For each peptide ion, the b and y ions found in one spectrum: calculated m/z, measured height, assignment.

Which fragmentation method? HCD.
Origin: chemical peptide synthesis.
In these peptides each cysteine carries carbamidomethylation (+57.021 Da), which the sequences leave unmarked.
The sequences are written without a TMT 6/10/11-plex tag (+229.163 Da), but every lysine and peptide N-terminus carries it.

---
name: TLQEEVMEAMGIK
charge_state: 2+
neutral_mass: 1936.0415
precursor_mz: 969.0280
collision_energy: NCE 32
peaks:
  376.276: 999  # y(1)
  546.381: 450  # y(3)
  830.446: 410  # b(5)
  748.459: 400  # y(5)
  929.514: 400  # b(6)
  1008.542: 330  # y(7)
  331.218: 310  # b(1)
  1260.634: 300  # b(9)
  701.403: 290  # b(4)
  444.302: 270  # b(2)
  1189.597: 270  # b(8)
  677.422: 250  # y(4)
  572.361: 230  # b(3)
  1060.555: 220  # b(7)
  489.360: 200  # y(2)
  877.501: 200  # y(6)
  1107.610: 170  # y(8)
  1236.653: 170  # y(9)
  1365.696: 140  # y(10)
  1391.675: 140  # b(10)
  1561.780: 140  # b(12)
  1493.754: 120  # y(11)
  1448.696: 100  # b(11)
  1606.838: 90  # y(12)

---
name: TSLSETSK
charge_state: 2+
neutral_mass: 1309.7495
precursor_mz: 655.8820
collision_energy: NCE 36
peaks:
  376.276: 999  # y(1)
  780.430: 943  # y(5)
  331.218: 888  # b(1)
  980.546: 721  # y(7)
  747.409: 555  # b(5)
  418.250: 500  # b(2)
  564.355: 500  # y(3)
  531.334: 444  # b(3)
  463.308: 333  # y(2)
  618.366: 278  # b(4)
  893.514: 278  # y(6)
  935.488: 278  # b(7)
  693.398: 222  # y(4)
  848.456: 166  # b(6)

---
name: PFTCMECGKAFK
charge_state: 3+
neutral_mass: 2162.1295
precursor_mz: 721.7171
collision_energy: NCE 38
peaks:
  376.276: 999  # y(1)
  523.344: 434  # y(2)
  594.381: 342  # y(3)
  995.453: 302  # b(6)
  584.849: 263  # y(6)(2+)
  474.291: 250  # b(2)
  845.430: 250  # y(10)(2+)
  575.339: 237  # b(3)
  785.385: 171  # b(9)(2+)
  794.906: 171  # y(9)(2+)
  735.370: 145  # b(4)
  820.904: 131  # b(10)(2+)
  504.834: 118  # y(5)(2+)
  714.891: 105  # y(8)(2+)
  866.410: 105  # b(5)
  894.438: 92  # b(11)(2+)
  476.323: 79  # y(4)(2+)
  649.371: 79  # y(7)(2+)

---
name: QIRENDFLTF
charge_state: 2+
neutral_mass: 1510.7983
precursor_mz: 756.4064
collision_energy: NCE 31
peaks:
  756.457: 999  # b(4)
  493.267: 100  # b(6)(2+)
  623.343: 50  # b(8)(2+)
  566.801: 40  # b(7)(2+)
  673.867: 40  # b(9)(2+)
  267.134: 20  # y(2)
  985.526: 20  # b(6)
  166.086: 10  # y(1)
  1132.595: 10  # b(7)
  1245.679: 10  # b(8)

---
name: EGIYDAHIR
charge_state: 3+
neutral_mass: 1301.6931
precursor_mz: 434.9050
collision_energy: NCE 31
peaks:
  529.318: 999  # b(3)
  416.234: 809  # b(2)
  611.326: 539  # y(5)
  175.119: 490  # y(1)
  496.299: 470  # y(4)
  807.409: 400  # b(5)
  213.135: 370  # y(3)(2+)
  425.262: 370  # y(3)
  288.203: 350  # y(2)
  248.653: 300  # y(4)(2+)
  774.389: 170  # y(6)
  359.213: 140  # b(1)
  692.382: 130  # b(4)
  878.446: 80  # b(6)
  306.167: 70  # y(5)(2+)
  387.698: 70  # y(6)(2+)
  944.495: 20  # y(8)

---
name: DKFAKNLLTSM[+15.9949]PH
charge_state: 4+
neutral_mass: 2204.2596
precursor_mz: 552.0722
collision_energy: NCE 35
peaks:
  156.077: 999  # y(1)
  602.708: 552  # b(10)(3+)
  253.130: 418  # y(2)
  502.320: 343  # b(7)(3+)
  540.015: 328  # b(8)(3+)
  573.697: 328  # b(9)(3+)
  464.625: 224  # b(6)(3+)
  651.720: 134  # b(11)(3+)
  684.071: 119  # b(12)(3+)
  345.197: 75  # b(1)
  426.611: 45  # b(5)(3+)
  351.731: 30  # b(2)(2+)
  425.265: 30  # b(3)(2+)
  460.784: 30  # b(4)(2+)
  752.976: 30  # b(7)(2+)
  860.042: 30  # b(9)(2+)
  903.558: 30  # b(10)(2+)
  696.434: 15  # b(6)(2+)
  809.518: 15  # b(8)(2+)